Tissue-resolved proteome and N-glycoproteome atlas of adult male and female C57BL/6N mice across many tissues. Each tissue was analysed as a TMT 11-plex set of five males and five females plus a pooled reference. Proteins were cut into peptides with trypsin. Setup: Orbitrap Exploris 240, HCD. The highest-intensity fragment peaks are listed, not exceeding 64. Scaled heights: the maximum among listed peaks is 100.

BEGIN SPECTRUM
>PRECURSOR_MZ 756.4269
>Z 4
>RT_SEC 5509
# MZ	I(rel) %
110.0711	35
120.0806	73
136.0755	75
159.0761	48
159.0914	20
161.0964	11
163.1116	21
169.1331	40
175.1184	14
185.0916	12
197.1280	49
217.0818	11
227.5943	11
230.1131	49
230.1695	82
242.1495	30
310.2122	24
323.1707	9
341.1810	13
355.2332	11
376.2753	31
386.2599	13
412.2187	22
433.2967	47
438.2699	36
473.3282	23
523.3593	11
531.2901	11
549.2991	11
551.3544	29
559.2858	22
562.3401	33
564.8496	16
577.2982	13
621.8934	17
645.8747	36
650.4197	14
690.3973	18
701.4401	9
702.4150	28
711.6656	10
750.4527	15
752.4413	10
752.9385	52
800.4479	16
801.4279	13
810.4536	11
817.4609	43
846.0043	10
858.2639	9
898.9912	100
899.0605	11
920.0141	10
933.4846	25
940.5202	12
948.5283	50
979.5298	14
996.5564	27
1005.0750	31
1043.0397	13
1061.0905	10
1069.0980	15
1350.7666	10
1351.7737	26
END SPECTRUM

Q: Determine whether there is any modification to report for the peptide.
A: Yes. What should be reported: a TMT 6/10/11-plex tag on K17 and a TMT 6/10/11-plex tag on K23.

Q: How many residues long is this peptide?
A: The peptide is 23 residues long.

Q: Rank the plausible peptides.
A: TGAFSIPVIQIVYETLK[TMT6plex]DQQEGK[TMT6plex] [0.99]

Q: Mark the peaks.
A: 376.2753 [y1] | 433.2967 [y2] | 562.3401 [y3] | 690.3973 [y4] | 933.4846 [y6] | 645.8747 [y7++] | 702.4150 [y8++] | 752.9385 [y9++] | 817.4609 [y10++] | 898.9912 [y11++] | 948.5283 [y12++] | 1005.0750 [y13++] | 1069.0980 [y14++] | 159.0761 [b2] | 230.1131 [b3] | 577.2982 [b6] | 800.4479 [y5-H2O] | 801.4279 [y5-NH3] | 559.2858 [b6-H2O] | 996.5564 [b10-H2O] | 549.2991 [a6] | 169.1331 [internal-PV-CO] | 197.1280 [internal-PV] | 242.1495 [internal-IQ] | 310.2122 [internal-IPV] | 355.2332 [internal-IQI] | 438.2699 [internal-PVIQ] | 551.3544 [internal-PVIQI] | 650.4197 [internal-PVIQIV] | 701.4401 [internal-ETLK[TMT6plex]] | 120.0806 [imm F] | 136.0755 [imm Y] | 230.1695 [cleaved tag]